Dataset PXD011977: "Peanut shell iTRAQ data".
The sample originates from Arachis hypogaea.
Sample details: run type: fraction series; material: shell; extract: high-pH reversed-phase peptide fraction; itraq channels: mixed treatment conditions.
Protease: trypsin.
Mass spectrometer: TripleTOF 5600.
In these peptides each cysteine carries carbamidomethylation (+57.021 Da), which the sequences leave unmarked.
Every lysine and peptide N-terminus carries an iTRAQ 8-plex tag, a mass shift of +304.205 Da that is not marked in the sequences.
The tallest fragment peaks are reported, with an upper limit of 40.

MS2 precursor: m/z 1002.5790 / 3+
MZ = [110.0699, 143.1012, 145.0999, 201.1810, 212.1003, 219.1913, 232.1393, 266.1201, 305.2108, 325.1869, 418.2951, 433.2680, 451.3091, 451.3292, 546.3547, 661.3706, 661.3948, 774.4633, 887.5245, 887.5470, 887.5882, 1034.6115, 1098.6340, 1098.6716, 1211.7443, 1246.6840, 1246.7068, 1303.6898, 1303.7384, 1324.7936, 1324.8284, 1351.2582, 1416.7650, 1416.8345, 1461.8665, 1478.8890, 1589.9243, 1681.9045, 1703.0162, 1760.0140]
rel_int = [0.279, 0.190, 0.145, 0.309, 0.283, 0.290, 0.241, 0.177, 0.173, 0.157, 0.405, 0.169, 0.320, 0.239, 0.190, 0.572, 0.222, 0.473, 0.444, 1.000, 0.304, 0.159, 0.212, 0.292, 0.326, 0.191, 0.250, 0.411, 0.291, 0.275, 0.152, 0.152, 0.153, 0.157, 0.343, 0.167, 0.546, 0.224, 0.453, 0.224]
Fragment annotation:
  1034.6115 y(6)
  1246.6840 y(8)
  1303.7384 y(9)
  1681.9045 y(12)
  418.2951 b(1)
  546.3547 b(2)
  661.3706 b(3)
  774.4633 b(4)
  887.5470 b(5)
  1098.6340 b(7)
  1211.7443 b(8)
  1324.8284 b(9)
  1461.8665 b(10)
  1589.9243 b(11)
  1703.0162 b(12)
  1760.0140 b(13)
  212.1003 int. PN
  325.1869 int. LPN
  110.0699 immonium H
  305.2108 intact tag
Peptide candidates:
  LQDILPNIIHQLGPDNLENLK	99%
Modified residues: only the fixed ones
Theoretical neutral mass: 3004.7171 Da
Share of listed intensity explained: 58%
Cleavages seen: 13 of 20
Precursor neutral mass: 3004.715 Da
Order not fixed by the main ion series: P6-N7, P14-D15, N16-K21